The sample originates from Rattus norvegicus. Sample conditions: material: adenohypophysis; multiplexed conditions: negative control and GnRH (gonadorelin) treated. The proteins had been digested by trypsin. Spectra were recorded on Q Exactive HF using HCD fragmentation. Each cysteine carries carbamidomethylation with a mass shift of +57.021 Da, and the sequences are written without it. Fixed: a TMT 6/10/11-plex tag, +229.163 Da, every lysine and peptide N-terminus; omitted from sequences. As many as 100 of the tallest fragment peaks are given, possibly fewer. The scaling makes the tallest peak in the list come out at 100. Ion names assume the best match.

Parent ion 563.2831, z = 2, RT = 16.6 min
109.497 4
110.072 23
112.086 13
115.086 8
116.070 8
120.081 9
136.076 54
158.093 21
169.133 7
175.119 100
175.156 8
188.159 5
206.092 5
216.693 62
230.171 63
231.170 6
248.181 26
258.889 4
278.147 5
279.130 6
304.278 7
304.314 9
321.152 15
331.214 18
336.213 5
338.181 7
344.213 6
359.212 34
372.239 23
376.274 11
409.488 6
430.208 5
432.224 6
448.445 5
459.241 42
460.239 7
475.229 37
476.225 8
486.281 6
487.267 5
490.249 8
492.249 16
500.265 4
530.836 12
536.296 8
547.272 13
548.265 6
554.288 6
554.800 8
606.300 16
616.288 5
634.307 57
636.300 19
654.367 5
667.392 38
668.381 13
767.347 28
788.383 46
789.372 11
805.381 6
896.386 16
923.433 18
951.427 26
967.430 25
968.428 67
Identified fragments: y1 (175.119), tag ion (230.171), b4 (634.307), Imm-Y (136.076), b6 (788.383), y4-NH3 (475.229), b1 (359.212), y7 (767.347), b7 (951.427), y1-NH3 (158.093), y6 (636.300), a1 (331.214), y4 (492.249), y2-NH3 (321.152), b3 (547.272), Imm-R-NH3 (112.086), b2 (490.249), y2 (338.181), b4-H2O (616.288)
ID: EMGSPGYR
Reliability: 99%
Mods: only the fixed ones
Elemental formula: C45[13C]4H77N12[15N]O15S
Precursor error: +2.6 ppm
Cleavages seen: 6 of 7
Source protein: RCG43676, isoform CRA_a (Rpl7l1, A6JIL8)
Location: 236-243
Organism: Rattus norvegicus
Neutral mass: 1124.552 Da